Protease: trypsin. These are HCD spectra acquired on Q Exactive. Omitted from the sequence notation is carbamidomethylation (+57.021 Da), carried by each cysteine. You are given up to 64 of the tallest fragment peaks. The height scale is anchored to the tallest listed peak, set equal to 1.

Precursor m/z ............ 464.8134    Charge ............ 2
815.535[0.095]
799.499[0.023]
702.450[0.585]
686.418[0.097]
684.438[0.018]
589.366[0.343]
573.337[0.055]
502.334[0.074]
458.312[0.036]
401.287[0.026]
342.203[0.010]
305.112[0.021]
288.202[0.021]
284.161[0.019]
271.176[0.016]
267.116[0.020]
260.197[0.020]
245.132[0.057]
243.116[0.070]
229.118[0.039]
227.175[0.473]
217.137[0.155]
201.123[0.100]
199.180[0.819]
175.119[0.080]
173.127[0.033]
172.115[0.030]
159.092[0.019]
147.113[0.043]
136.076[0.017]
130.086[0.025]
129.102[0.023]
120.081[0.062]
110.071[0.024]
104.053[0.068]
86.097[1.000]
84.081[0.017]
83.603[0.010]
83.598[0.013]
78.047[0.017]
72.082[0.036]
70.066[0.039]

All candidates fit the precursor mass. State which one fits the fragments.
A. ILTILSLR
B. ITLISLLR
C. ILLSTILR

Option C.

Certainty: 0.99
Annotation:
- imm(L/I), 86.097
- int(LS-CO), 173.127
- y1, 175.119
- a2, 199.180
- int(LS), 201.123
- b2, 227.175
- y2-NH3, 271.176
- y2, 288.202
- y3, 401.287
- y4, 502.334
- y5, 589.366
- y6-H2O, 684.438
- y6, 702.450
- y7, 815.535
Likely also present: MLLDIVAR (2+, m/z 465.78): b2 245.132, y4 458.312, y5 573.337, y6 686.418, y7 799.499